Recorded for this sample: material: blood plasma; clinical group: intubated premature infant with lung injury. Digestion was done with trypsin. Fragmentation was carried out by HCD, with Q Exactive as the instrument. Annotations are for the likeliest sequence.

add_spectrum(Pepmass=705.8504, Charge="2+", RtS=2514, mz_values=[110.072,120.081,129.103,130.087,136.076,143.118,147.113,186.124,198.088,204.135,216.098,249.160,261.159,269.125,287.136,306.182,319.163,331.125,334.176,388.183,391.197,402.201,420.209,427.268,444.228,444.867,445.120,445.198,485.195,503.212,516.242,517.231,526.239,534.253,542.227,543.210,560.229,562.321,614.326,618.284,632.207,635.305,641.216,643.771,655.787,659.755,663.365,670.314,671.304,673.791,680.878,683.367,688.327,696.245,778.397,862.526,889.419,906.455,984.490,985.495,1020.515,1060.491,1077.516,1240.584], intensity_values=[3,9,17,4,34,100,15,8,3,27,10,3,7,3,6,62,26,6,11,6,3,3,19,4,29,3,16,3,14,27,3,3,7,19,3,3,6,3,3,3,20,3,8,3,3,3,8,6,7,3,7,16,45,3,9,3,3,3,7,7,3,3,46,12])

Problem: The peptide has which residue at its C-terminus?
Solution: Lysine (K).

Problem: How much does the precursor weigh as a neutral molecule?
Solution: Evaluating 2 × (m/z − 1.00728) gives 1409.686 Da.

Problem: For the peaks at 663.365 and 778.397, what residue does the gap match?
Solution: For a gap of 115.032, the match is aspartate (D), with residue mass 115.027.

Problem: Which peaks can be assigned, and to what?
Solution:
ion	m/z
y1	147.113
y5	562.321
y6	663.365
y7	778.397
y8	906.455
y10	1077.516
y11	1240.584
b2	334.176
b3	391.197
y1-18	129.103
y1-17	130.087
y8-17	889.419
y10-17	1060.491
a1	143.118
a2	306.182
int(SQ-18)	198.088
int(SQ)	216.098
immonium Y	136.076

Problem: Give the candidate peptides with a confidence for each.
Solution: {"(cam)-IYGNQDTSSQLK": 0.85}

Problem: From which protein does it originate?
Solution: Inter-alpha-trypsin inhibitor heavy chain H2 (ITIH2, P19823), residues 476 to 487.